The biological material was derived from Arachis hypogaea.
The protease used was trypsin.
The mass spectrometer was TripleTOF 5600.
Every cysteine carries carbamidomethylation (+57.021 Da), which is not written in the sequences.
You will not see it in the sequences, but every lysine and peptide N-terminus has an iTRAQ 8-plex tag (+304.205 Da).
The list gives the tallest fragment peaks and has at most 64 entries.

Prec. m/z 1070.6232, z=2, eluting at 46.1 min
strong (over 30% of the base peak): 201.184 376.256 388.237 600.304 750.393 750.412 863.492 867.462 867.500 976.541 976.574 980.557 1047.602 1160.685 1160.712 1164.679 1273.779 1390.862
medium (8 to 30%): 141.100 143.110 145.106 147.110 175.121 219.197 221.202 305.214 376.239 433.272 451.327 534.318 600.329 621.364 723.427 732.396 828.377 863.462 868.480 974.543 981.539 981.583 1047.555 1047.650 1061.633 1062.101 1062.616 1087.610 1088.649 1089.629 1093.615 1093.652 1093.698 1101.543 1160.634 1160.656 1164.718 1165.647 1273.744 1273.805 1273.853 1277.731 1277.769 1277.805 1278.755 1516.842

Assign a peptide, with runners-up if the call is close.
AGTSEIIAILPGIPDNVR (99%)

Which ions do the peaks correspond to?
175.121 y1 | 388.237 y3 | 600.304 y5 | 867.462 y8 | 980.557 y9 | 1093.652 y10 | 1164.679 y11 | 1277.769 y12 | 1390.862 y13 | 376.256 b1 | 433.272 b2 | 534.318 b3 | 621.364 b4 | 750.393 b5 | 863.492 b6 | 976.574 b7 | 1047.602 b8 | 1160.685 b9 | 1273.779 b10 | 732.396 b5-18 | 1061.633 parent-18(2+) | 1062.101 parent-17(2+) | 305.214 whole tag